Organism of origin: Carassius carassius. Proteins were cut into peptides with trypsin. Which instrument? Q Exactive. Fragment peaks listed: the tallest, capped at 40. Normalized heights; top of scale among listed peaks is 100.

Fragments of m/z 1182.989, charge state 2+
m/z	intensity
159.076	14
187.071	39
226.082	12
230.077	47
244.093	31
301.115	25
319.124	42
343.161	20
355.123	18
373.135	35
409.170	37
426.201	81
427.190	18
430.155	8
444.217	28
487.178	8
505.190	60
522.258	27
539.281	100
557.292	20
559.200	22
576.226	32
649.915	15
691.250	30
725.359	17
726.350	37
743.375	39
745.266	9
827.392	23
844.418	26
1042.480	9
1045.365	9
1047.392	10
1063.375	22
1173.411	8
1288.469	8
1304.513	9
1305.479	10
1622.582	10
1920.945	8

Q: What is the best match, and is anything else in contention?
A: DNLTLWTSENQGDEADAGEGEN - 99%

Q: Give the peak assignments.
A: b5-H2O = 539.281; b4-H2O = 426.201; y5 = 505.190; b2 = 230.077; y3 = 319.124; b6 = 743.375; int AD = 187.071; b6-NH3 = 726.350; int GDEA = 373.135; y6 = 576.226; y2-H2O = 244.093; y7 = 691.250; b7 = 844.418; y3-H2O = 301.115; b7-NH3 = 827.392; y6-NH3 = 559.200; y11 = 1063.375; b3 = 343.161; b5 = 557.292; b6-H2O = 725.359; int AD-CO = 159.076; y13 = 1305.479; b9-H2O = 1042.480; y8-NH3 = 745.266; y11-H2O = 1045.365; y4-H2O = 430.155; y5-H2O = 487.178

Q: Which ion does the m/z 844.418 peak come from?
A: Peak m/z 844.418 -> b7: the first 7 residues (DNLTLWT), charge 1+.

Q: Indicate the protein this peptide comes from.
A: 14-3-3 protein beta/alpha-A (LOC113050233, A0A6P6K944, Carassius auratus), residues 223 to 244.